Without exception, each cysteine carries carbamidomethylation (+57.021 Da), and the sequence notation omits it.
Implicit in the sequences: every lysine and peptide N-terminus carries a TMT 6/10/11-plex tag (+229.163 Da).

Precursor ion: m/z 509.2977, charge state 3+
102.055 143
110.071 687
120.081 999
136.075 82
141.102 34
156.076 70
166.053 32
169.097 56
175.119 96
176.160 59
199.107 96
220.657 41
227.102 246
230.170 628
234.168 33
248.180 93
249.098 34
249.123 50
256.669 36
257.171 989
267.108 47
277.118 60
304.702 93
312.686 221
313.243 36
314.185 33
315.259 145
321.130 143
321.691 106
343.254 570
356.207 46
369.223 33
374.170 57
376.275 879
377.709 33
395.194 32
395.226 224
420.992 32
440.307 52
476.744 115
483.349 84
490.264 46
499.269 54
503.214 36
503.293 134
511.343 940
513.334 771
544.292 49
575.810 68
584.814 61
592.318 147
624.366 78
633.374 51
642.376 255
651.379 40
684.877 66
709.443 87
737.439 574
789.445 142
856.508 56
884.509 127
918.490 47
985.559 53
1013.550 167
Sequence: LPAPEFEHK
P(correct): 99%
Mods: only the fixed ones; Calculated mass: 1524.8706 Da; Mass error: +0.4 ppm; Bond coverage: 8 of 8; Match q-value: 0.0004; Residues the ladder does not order: none
Peaks accounted for:
m/z 102.055: imm. E
m/z 110.071: imm. H
m/z 120.081: imm. F
m/z 141.102: PA-CO internal
m/z 169.097: PA internal
m/z 199.107: PE-CO internal
m/z 227.102: PE internal
m/z 230.170: whole tag
m/z 249.098: EH-H2O internal
m/z 249.123: EF-CO internal
m/z 257.171: y2²⁺
m/z 267.108: EH internal
m/z 277.118: EF internal
m/z 312.686: y3-H2O²⁺
m/z 315.259: a1
m/z 321.691: y3²⁺
m/z 343.254: b1
m/z 374.170: PEF internal
m/z 376.275: y1
m/z 395.194: PAPE internal
m/z 395.226: y4²⁺
m/z 440.307: b2
m/z 483.349: a3
m/z 499.269: y6-H2O²⁺
m/z 503.214: PEFE internal
m/z 503.293: p-H2O³⁺
m/z 511.343: b3
m/z 513.334: y2
m/z 575.810: b8²⁺
m/z 592.318: y8²⁺
m/z 624.366: y3-H2O
m/z 642.376: y3
m/z 709.443: a5
m/z 737.439: b5
m/z 789.445: y4
m/z 856.508: a6
m/z 884.509: b6
m/z 918.490: y5
m/z 985.559: a7
m/z 1013.550: b7

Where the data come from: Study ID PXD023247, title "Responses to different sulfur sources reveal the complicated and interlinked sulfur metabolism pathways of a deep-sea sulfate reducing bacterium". The sample comes from Oceanidesulfovibrio marinus. Conditions of this sample: run type: fraction series; strain: CS1; material: cells. The enzyme used for digestion was trypsin. Note that the data were acquired on Q Exactive Plus with HCD fragmentation.